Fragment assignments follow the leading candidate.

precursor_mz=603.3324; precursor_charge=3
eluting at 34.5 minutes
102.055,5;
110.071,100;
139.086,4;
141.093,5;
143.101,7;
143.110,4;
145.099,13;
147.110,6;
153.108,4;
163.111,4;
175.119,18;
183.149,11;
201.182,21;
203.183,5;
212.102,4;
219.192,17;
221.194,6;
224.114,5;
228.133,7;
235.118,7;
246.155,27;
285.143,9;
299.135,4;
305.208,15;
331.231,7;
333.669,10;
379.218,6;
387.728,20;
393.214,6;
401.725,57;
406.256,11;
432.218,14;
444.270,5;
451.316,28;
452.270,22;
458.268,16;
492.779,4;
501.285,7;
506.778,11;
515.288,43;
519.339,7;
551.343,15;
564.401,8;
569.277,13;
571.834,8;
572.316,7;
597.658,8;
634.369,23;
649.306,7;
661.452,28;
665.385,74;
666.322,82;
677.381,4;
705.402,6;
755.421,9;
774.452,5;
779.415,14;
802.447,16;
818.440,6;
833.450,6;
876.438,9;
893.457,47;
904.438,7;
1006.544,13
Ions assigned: y1 +R 175.119; y2 +A 246.155; y4 +GE 432.218; y5 +H 569.277; y5²⁺ 285.143; y6 +P 666.322; y6²⁺ 333.669; y7 +L 779.415; y8 +N 893.457; y9 +L 1006.544; b2 +(+304.21)-FV 551.343; b3 +N 665.385; b4 +H 802.447; b4²⁺ 401.725; b5²⁺ +L 458.268; b6²⁺ +N 515.288; b7²⁺ +L 571.834; y6-NH3 649.306; y8-NH3 876.438; b4-NH3²⁺ 393.214; b6-NH3²⁺ 506.778; a4 774.452; precursor-NH3³⁺ 597.658; int(LN) 228.133; int(PH) 235.118; Imm-E 102.055; Imm-H 110.071
Peptide matches:
1. (+304.21)-FVNHLNLPHGEAR (confidence 99%)
Formula: C74[13C]7H126N25[15N]O21
Backbone bonds with an ion: 10 of 12
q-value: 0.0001
Precursor neutral mass: 1806.975 Da
Residues the ladder does not order: F1-V2, G10-E11

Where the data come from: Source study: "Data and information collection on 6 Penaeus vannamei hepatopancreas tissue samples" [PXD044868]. Sample species: Penaeus vannamei. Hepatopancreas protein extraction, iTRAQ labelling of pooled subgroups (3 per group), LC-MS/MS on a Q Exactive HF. Recorded for this sample: material: hepatopancreas; treatment: white spot syndrome virus infection; time: 12 h post infection. The enzyme used for digestion was trypsin. What were the spectra measured on? Q Exactive HF.